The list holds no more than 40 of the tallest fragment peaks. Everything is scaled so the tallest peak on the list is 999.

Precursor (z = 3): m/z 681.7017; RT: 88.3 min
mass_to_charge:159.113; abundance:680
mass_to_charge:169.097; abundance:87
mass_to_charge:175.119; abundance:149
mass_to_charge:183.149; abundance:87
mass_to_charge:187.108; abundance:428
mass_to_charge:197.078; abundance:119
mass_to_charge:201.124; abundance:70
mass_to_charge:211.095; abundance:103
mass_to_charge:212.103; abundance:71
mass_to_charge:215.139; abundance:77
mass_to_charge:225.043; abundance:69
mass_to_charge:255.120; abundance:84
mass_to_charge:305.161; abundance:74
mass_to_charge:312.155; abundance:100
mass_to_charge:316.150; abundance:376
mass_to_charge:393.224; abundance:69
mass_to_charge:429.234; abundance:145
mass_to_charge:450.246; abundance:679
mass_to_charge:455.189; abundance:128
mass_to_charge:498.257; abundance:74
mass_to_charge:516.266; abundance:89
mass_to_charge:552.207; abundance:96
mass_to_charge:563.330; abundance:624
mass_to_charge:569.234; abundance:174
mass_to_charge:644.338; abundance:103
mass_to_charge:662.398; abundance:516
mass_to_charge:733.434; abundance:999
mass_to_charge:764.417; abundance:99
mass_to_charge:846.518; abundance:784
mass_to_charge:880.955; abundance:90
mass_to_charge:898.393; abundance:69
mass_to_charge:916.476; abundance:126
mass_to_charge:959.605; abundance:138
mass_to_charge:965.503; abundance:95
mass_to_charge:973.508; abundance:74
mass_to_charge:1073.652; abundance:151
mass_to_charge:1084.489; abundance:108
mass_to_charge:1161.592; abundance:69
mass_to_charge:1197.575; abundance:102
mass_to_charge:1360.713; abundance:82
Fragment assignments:
175.119 → y1 +R
393.224 → y3 +AF
450.246 → y4 +G
563.330 → y5 +I
662.398 → y6 +V
733.434 → y7 +A
846.518 → y8 +L
959.605 → y9 +I
1073.652 → y10 +N
764.417 → y14++
187.108 → b2 +SV
316.150 → b3 +E
429.234 → b4 +L
516.266 → b5 +S
1084.489 → b10
1197.575 → b11 +I
305.161 → y2-NH3
169.097 → b2-H2O
498.257 → b5-H2O
159.113 → a2
201.124 → int. LS
212.103 → int. PN
455.189 → int. PNNE
569.234 → int. PNNEN
Best candidate: SVELSPNNENILAVIGAFR, confident, 99%
Calculated mass: 2042.0797 Da
Explained intensity: 83%
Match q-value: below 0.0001
Organism: Entamoeba histolytica
Neutral mass: 2042.083 Da
Order taken from the database: S1-V2, P6-E9, A17-F18

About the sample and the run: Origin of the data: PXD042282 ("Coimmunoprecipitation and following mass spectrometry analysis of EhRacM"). The sample was sourced from Entamoeba histolytica HM-1:IMSS. The sample: strain: HM-1:IMSS; material: trophozoites; genotype: HA-EhRacM overexpression; treatment: DSP crosslinking; medium: BIS medium; extract: anti-HA co-immunoprecipitation eluate. Digestion enzyme: trypsin. Acquisition instrument: Orbitrap Fusion Lumos.